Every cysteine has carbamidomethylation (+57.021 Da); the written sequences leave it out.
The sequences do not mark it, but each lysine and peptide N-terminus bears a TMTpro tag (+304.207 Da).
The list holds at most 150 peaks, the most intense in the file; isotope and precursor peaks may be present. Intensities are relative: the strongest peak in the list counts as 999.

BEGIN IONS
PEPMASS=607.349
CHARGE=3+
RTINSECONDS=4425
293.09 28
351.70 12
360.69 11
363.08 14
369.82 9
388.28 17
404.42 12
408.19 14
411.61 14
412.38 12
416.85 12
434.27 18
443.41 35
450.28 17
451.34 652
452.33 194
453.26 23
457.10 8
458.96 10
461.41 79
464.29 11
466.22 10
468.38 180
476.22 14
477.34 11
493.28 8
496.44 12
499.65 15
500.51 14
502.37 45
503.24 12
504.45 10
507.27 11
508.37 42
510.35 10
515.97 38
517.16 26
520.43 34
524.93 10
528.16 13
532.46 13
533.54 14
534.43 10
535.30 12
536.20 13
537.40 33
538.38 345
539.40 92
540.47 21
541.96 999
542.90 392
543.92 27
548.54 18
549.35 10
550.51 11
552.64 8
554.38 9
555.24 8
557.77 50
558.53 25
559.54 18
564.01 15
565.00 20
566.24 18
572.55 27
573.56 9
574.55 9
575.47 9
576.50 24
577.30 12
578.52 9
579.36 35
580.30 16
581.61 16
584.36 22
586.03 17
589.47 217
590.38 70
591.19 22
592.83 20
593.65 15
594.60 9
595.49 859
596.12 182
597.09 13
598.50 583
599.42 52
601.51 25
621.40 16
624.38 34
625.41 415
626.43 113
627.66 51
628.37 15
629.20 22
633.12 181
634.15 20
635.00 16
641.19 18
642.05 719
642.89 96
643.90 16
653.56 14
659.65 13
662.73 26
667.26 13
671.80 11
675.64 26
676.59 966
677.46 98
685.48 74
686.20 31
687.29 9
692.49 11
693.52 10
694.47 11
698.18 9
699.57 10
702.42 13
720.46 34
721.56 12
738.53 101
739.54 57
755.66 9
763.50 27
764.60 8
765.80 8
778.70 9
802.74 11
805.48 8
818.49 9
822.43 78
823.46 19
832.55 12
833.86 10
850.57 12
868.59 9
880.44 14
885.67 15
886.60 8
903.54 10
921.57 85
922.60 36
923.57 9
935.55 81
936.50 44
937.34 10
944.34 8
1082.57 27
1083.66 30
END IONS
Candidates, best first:
1. DSSVELFLSSK, 0.99
PTMs: only the fixed ones | Monoisotopic mass: 1819.0224 Da | Share of listed intensity explained: 62% | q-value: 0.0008 | Protein's organism: Homo sapiens | Measured neutral mass: 1819.025 Da | Order not fixed by the main ion series: D1-E5
Interpreted peaks: y(1) = 451.34; y(2) = 538.38; y(3) = 625.41; y(4) = 738.53; y(5) 2+ = 443.41; b(5) = 822.43; b(6) = 935.55; b(6) 2+ = 468.38; b(7) = 1082.57; b(7) 2+ = 541.96; b(8) 2+ = 598.50; b(9) 2+ = 642.05; b(10) 2+ = 685.48; y(2)-H2O = 520.43; y(4)-H2O = 720.46; b(8)-H2O 2+ = 589.47; b(9)-H2O 2+ = 633.12; b(10)-H2O 2+ = 676.59; y(1) M+1 = 452.33; y(2) M+1 = 539.40; y(3) M+1 = 626.43; y(4)-H2O M+1 = 721.56; y(4) M+1 = 739.54; b(5) M+1 = 823.46; b(6) M+1 = 936.50

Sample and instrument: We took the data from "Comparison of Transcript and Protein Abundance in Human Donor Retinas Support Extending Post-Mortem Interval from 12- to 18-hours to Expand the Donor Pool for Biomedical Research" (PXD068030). Sample origin: Homo sapiens. Conditions of this sample: material: retina (macular punch inferior to fovea); mixed in multiplex: post-mortem interval 12 h and 18 h, 7 donors; fraction: high pH fraction 29% acetonitrile. The protease here was trypsin. Instrument: Orbitrap Eclipse; fragmentation: CID. Fragment masses are of low resolution, good to about 0.5 m/z.